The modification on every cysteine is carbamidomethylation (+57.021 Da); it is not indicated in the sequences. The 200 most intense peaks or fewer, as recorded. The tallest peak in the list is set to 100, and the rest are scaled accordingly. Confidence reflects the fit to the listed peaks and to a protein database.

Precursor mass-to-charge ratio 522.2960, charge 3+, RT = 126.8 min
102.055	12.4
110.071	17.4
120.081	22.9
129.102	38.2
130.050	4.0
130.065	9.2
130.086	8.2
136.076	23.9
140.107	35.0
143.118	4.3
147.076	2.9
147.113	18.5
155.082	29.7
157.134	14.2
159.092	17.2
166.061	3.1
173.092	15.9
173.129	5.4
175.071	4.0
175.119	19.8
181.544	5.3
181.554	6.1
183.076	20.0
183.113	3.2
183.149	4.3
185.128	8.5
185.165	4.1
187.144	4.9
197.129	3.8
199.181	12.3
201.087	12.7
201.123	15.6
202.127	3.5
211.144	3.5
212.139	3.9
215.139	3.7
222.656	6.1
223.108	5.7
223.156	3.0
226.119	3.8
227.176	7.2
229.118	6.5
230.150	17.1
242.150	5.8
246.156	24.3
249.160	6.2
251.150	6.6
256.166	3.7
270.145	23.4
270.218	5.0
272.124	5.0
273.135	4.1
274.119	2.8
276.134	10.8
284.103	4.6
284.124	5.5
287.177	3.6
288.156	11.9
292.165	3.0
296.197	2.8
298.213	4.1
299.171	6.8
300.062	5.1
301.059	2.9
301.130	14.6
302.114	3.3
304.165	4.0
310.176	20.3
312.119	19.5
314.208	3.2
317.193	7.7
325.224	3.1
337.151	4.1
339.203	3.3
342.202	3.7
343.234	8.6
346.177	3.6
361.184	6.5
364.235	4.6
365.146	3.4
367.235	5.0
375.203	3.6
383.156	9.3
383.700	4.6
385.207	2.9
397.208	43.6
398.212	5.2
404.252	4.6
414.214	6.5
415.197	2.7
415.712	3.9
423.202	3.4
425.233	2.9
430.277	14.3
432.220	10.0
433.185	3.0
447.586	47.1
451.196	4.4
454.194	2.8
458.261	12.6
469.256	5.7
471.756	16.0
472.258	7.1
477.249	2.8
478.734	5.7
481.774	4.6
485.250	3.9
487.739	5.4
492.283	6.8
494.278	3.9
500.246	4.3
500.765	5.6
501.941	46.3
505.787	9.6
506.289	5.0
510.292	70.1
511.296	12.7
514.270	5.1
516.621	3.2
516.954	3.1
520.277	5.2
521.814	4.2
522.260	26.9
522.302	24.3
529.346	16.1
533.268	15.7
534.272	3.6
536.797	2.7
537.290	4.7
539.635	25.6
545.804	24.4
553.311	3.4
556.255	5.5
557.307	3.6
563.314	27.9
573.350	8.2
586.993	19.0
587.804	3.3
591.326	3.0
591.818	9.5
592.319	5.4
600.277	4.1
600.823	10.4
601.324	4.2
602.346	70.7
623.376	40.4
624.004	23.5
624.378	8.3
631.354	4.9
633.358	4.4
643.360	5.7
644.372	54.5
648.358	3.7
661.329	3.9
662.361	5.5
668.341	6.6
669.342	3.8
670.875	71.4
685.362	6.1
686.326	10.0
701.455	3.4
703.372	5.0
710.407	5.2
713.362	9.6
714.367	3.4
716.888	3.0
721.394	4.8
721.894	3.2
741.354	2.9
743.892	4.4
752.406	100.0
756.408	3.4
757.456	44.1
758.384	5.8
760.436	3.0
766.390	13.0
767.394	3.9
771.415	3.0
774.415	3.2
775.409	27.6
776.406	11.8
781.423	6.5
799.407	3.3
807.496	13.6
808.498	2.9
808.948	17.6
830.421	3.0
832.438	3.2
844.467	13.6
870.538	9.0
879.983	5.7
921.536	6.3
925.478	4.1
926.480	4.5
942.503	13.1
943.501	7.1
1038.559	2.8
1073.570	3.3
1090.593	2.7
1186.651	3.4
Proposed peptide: TKIDWNK[Propionyl]ILSYK
Estimated probability: 0.90
Mods: propionylation on K7
Elemental formula: C74H117N17O20
Monoisotopic mass: 1563.8661 Da
Intensity explained: 24%
Bond coverage: 10 of 11
Measured neutral mass: 1563.866 Da
Assignments:
m/z 129.102: y1-H2O
m/z 130.086: y1-NH3
m/z 136.076: imm(Y)
m/z 147.076: y2-NH3²⁺
m/z 147.113: y1
m/z 159.092: imm(W)
m/z 212.139: b2-H2O
m/z 230.150: b2
m/z 292.165: y2-H2O
m/z 296.197: int(ILS-H2O)
m/z 310.176: y2
m/z 314.208: int(ILS)
m/z 325.224: b3-H2O
m/z 343.234: b3
m/z 397.208: y3
m/z 398.212: y3 M+1
m/z 404.252: y6²⁺
m/z 415.197: int(IDW)
m/z 458.261: b4
m/z 471.756: b7²⁺
m/z 472.258: b7²⁺ M+1
m/z 485.250: int(WNK[Propionyl])
m/z 492.283: y4-H2O
m/z 510.292: y4
m/z 511.296: y4 M+1
m/z 516.621: parent-NH3³⁺
m/z 516.954: parent-NH3³⁺ M+1
m/z 545.804: y8-NH3²⁺
m/z 600.277: int(DWNK[Propionyl])
m/z 623.376: y5
m/z 624.378: y5 M+1
m/z 741.354: b6-NH3
m/z 758.384: b6
m/z 807.496: y6
m/z 808.498: y6 M+1
m/z 921.536: y7
m/z 925.478: b7-NH3
m/z 926.480: b7-NH3 M+1
m/z 942.503: b7
m/z 943.501: b7 M+1
m/z 1038.559: b8-NH3
m/z 1090.593: y8-NH3

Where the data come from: Organisms in this study: Escherichia coli and Homo sapiens. The sample: strain: A549; material: cells; treatment: no fixation; dose: 1 mM labeling reagent; time: 30 min labeling; medium: Ham's F-12K with 10% FBS. Peptides were generated by digestion with trypsin. How were the spectra acquired? On Orbitrap Eclipse, using HCD.